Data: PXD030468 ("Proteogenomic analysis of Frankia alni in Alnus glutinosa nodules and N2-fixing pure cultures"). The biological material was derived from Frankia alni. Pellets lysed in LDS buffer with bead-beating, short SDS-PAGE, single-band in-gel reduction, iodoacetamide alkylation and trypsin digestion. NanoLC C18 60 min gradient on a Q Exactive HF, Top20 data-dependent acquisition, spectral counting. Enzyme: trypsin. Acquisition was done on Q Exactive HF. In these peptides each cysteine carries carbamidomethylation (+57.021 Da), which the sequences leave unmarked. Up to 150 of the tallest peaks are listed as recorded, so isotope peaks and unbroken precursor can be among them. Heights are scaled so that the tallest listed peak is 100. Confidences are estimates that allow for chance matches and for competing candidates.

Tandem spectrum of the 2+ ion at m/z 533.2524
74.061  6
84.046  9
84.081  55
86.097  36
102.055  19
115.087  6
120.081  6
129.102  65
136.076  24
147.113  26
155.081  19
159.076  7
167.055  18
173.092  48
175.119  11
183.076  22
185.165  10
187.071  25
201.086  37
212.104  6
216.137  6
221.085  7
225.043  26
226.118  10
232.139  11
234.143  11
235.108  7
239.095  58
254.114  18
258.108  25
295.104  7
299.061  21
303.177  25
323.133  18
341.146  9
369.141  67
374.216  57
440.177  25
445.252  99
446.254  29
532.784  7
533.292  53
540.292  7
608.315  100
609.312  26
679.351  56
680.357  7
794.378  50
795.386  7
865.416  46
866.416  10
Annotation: 84.05 -> Imm-E-H2O, 102.06 -> a1, 136.08 -> Imm-Y, 159.08 -> internal AD-CO, 173.09 -> a2, 175.12 -> y1, 183.08 -> b2-H2O, 187.07 -> internal AD, 201.09 -> b2, 232.14 -> y2, 235.11 -> internal AY, 254.11 -> b3-H2O, 258.11 -> internal AAD, 303.18 -> y3, 369.14 -> b4-H2O, 374.22 -> y4, 440.18 -> b5-H2O, 445.25 -> y5, 446.25 -> y5 M+1, 608.32 -> y6, 679.35 -> y7, 680.36 -> y7 M+1, 794.38 -> y8, 795.39 -> y8 M+1, 865.42 -> y9, 866.42 -> y9 M+1
Top hit: EAADAYAAAGR, secure, 99%
PTMs: none | Formula: C44H68N14O17 | Monoisotopic mass: 1064.4887 Da | Mass error: +1.5 ppm | Matched intensity: 62% | Source protein: GatB/YqeY domain-containing protein (FRAAL6545, Q0RBL6) | Organism: Frankia alni | Observed mass: 1064.490 Da | Residues whose order the peaks leave open: E1-A2